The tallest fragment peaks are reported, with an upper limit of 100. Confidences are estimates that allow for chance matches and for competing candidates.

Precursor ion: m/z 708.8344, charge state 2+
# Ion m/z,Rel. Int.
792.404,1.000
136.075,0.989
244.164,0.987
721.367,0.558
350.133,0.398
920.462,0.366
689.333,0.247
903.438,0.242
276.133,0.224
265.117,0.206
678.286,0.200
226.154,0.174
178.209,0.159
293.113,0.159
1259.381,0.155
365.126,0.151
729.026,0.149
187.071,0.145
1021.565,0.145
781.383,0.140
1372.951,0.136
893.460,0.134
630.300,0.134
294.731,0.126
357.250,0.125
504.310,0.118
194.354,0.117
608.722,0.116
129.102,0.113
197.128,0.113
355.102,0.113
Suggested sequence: EGYFQAGC(cam)FLPK [99%]
Calculated mass: 1415.6544 Da
Precursor mass error: -0.1 ppm
Protein: RemO protein (MSMEG_4962, A0R226)
Location: 217-228
Stretches of unproven order: E1-G2, G7-C8, P11-K12
Annotated peaks: 244.164 = y_2, 357.250 = y_3, 504.310 = y_4, 721.367 = y_6, 792.404 = y_7, 920.462 = y_8, 187.071 = b_2, 350.133 = b_3, 129.102 = y_1-H2O, 226.154 = y_2-H2O, 903.438 = y_8-NH3, 678.286 = b_6-H2O, 276.133 = internal FQ, 365.126 = internal GC(cam)F, 136.075 = Y immonium

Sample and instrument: Sample source (organism): Mycolicibacterium smegmatis. Conditions of this sample: material: cells; genotype: wild type (untagged); time: stationary phase (24 h); medium: Middlebrook 7H9 with 0.2% glycerol and 0.05% Tween 80; extract: anti-FLAG immunoprecipitation eluate. Proteolysis was carried out with trypsin. Measured on Orbitrap Fusion Lumos (HCD).